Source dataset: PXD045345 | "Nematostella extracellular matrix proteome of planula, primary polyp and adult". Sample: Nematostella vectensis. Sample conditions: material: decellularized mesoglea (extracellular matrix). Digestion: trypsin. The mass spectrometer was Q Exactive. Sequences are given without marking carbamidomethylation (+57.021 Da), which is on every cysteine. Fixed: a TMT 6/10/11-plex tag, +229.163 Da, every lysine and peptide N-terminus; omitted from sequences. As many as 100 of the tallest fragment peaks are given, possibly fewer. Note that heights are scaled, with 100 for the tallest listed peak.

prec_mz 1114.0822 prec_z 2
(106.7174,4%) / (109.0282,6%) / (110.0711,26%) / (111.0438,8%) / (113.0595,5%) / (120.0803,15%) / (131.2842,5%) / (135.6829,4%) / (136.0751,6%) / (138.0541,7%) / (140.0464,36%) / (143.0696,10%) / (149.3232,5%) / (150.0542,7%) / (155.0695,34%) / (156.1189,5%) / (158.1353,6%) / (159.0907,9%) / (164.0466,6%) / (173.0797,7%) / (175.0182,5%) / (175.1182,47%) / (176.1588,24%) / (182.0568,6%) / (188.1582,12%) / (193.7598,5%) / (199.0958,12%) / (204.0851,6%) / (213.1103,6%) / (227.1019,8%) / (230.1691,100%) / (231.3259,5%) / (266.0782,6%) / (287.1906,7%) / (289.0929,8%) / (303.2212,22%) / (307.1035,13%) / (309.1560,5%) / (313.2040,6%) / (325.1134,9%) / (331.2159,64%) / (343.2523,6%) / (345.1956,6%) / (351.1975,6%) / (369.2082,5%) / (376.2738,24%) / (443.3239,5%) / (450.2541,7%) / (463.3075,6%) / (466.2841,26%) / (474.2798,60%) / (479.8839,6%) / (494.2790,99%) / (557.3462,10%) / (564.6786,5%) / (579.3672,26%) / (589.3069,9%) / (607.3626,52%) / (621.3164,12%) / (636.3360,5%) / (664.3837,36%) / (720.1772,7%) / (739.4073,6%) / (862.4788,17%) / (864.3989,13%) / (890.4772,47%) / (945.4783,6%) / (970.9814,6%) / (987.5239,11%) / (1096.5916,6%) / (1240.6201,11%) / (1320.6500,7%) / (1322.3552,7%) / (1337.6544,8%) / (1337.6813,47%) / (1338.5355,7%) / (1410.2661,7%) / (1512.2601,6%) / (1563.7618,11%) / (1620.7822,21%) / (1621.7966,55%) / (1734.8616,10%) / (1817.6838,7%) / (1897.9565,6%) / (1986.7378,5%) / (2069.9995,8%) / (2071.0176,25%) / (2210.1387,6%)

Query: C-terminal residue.
Arginine (R)

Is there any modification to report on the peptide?
No reportable modification.

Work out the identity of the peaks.
  175.1182 y1 +R
  474.2798 y3 +WI
  589.3069 y4 +D
  945.4783 y7 +LNE
  1240.6201 y10 +PPT
  1337.6813 y11 +P
  1563.7618 y13 +PE
  1620.7822 y14 +G
  331.2159 b1 +T
  494.2790 b2 +Y
  607.3626 b3 +I
  664.3837 b4 +G
  890.4772 b6 +PE
  987.5239 b7 +P
  1320.6500 y11-NH3
  303.2212 a1
  466.2841 a2
  579.3672 a3
  862.4788 a6
  227.1019 internal PE
  136.0751 Y immonium
  159.0907 W immonium
  230.1691 intact tag

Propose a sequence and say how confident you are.
TYIGPEPPPTLNEDWIR
Chance of being right: 99%

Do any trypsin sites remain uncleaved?
No, none.

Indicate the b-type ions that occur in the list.
b1, b2, b3, b4, b6 and b7.

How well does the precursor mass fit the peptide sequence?
Calculation gives m/z 1114.0835, hence an error of -1.1 ppm.